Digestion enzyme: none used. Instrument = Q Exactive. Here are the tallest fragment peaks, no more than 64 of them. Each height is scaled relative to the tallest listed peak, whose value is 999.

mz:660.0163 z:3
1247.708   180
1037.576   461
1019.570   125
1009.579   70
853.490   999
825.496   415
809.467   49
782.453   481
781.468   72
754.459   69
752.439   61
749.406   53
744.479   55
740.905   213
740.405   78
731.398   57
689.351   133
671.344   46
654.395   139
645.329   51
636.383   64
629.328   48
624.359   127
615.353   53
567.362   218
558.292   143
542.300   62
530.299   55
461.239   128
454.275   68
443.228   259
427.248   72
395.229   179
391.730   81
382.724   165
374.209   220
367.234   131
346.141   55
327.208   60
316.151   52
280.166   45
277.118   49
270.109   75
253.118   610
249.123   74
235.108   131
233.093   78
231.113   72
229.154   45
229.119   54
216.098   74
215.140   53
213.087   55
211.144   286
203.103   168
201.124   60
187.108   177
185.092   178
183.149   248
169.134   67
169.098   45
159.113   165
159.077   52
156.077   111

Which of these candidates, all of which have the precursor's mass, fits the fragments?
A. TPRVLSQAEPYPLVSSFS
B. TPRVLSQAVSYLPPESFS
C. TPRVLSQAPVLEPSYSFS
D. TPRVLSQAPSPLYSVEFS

D, which is TPRVLSQAPSPLYSVEFS. b and y ion matches: 8 for A, 8 for B, 8 for C and 12 for D.

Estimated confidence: 0.99
Peak identities: 853.490 [b8], 253.118 [y2], 782.453 [b7], 1037.576 [b10], 825.496 [a8], 211.144 [internal PL], 183.149 [internal PL-CO], 374.209 [internal PLY], 567.362 [b5], 1247.708 [b12], 395.229 [internal PSPL], 185.092 [internal PS], 187.108 [internal SV], 159.113 [internal SV-CO], 382.724 [b7-H2O(2+)], 558.292 [internal PSPLY], 654.395 [b6], 689.351 [internal PLYSVE], 235.108 [y2-H2O], 461.239 [internal SPLY], 624.359 [b12(2+)], 1019.570 [b10-H2O], 391.730 [b7(2+)], 740.405 [b14-H2O(2+)], 216.098 [internal SQ], 249.123 [internal EF-CO], 427.248 [b8(2+)], 1009.579 [a10], 754.459 [a7], 454.275 [b4], 636.383 [b6-H2O], 201.124 [internal LS], 229.119 [internal VE], 749.406 [b14(2+)], 615.353 [b12-H2O(2+)], 316.151 [internal SVE], 645.329 [internal PSPLYS], 277.118 [internal EF], 169.098 [internal AP]